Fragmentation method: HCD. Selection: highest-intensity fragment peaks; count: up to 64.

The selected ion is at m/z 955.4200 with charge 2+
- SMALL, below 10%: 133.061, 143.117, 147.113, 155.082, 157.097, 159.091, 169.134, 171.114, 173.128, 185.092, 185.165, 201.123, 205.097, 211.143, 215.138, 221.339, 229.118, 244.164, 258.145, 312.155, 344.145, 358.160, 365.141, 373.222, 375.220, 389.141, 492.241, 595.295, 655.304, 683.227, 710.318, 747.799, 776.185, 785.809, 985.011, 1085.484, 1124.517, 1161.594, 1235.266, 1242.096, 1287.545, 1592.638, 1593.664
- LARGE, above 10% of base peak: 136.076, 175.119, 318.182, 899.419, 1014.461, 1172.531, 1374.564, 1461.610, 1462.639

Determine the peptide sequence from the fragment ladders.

Since the precursor at m/z 955.4200 has charge 2+, its neutral mass is 1908.825 Da.

y series, read from the C-terminus, starting from water plus a proton (19.018):
y1 175.119: +156.101 = R
y3 492.241: +317.122 = a gap consistent with M + W
y4 655.304: +163.063 = Y
y6 899.419: +244.115 = a gap consistent with F + P, or L/I + M
y7 1014.461: +115.042 = D
y8 1085.484: +71.023 = A
y9 1172.531: +87.047 = S
y10 1287.545: +115.014 = D
y11 1374.564: +87.019 = S
y12 1461.610: +87.046 = S
y13 1592.638: +131.028 = M
Last y ion to MH+: 317.19 = an open gap

In the b series, reading runs from the N-terminus and begins at a proton (1.007):
b2 205.097: +204.090 = a gap consistent with F + G
b3 318.182: +113.085 = L/I

Reading, N- to C-terminus: [204.090]LMSSDSAD[244.115]Y[317.122]R (unresolved stretches are given as masses). Leu and Ile weigh the same, so both are written L.

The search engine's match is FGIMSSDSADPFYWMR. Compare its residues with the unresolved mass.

Gap 204.090 -> FG (204.090)
Gap 244.115 -> PF (244.121)
Gap 317.122 -> WM (317.120)
Total: 1908.817 Da calculated, 1908.825 Da from the precursor.

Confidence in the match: confident
Interpreted peaks: y1 at 175.12, y3 at 492.24, y4 at 655.30, y6 at 899.42, y7 at 1014.46, y8 at 1085.48, y9 at 1172.53, y10 at 1287.55, y11 at 1374.56, y12 at 1461.61, y13 at 1592.64, b2 at 205.10, b3 at 318.18, int. GI-CO at 143.12, int. GI at 171.11, imm. Y at 136.08, imm. W at 159.09